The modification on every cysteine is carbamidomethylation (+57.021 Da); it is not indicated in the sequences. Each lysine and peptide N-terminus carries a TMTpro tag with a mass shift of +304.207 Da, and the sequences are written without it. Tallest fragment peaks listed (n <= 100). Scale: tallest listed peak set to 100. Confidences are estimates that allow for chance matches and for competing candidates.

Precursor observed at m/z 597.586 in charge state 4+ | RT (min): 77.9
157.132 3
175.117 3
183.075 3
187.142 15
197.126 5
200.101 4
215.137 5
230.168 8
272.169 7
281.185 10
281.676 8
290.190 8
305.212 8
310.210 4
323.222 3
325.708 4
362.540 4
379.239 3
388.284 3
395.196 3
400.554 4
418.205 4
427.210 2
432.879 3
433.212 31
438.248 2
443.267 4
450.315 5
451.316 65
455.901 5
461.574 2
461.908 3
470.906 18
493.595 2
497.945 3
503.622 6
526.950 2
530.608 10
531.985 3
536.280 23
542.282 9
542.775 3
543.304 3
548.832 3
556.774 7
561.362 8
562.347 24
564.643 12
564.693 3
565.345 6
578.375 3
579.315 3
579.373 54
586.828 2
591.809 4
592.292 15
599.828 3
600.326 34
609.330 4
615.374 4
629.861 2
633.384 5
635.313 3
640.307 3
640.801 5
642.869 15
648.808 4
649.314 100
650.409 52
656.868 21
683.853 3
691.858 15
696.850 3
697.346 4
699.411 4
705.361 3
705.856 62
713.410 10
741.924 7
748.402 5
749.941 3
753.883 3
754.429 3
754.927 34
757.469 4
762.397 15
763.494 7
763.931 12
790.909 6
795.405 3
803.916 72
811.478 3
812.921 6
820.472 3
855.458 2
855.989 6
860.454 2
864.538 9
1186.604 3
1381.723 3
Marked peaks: 451.316 y_1; 579.373 y_2; 290.190 y_2^2+; 650.409 y_3; 325.708 y_3^2+; 763.494 y_4; 864.538 y_5; 556.774 b_6^2+; 592.292 b_7^2+; 395.196 b_7^3+; 649.314 b_8^2+; 433.212 b_8^3+; 705.856 b_9^2+; 470.906 b_9^3+; 762.397 b_10^2+; 812.921 b_11^2+; 542.282 b_11^3+; 561.362 y_2-H2O; 562.347 y_2-NH3; 281.676 y_2-NH3^2+; 633.384 y_3-NH3; 757.469 b_4-H3PO4; 379.239 b_4-H3PO4^2+; 443.267 b_5-H3PO4^2+; 543.304 b_7-H3PO4^2+; 600.326 b_8-H3PO4^2+; 640.307 b_8-H2O^2+; 640.801 b_8-NH3^2+; 656.868 b_9-H3PO4^2+; 696.850 b_9-H2O^2+; 697.346 b_9-NH3^2+; 713.410 b_10-H3PO4^2+; 753.883 b_10-NH3^2+; 763.931 b_11-H3PO4^2+; 803.916 b_11-H2O^2+; 820.472 b_12-H3PO4^2+; 860.454 b_12-H2O^2+; 855.989 b_13-H3PO4^2+; 187.142 int(LT-CO); 197.126 int(LT-H2O); 200.101 int(AQ); 215.137 int(LT); 305.212 tag ion
Plausible peptides:
#1 RRAS[+79.9663]QEANLLTLAQK, probability 99%
Formula: C87[13C]14H178N27[15N]4O32P | Theoretical neutral mass: 2386.3343 Da | Intensity explained: 71% | Bond coverage: 9 of 14

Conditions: Organisms in this study: Homo sapiens and Bos taurus. The sample: strain: Expi293; material: cell line tryptic peptides; treatment: pooled quench conditions; extract: phosphopeptide enriched (Zr IMAC); pooled channels: Tris, hydroxylamine, methylamine quench. Digestion enzyme: trypsin. The peptide ions were fragmented by HCD; the mass spectrometer was Orbitrap Ascend.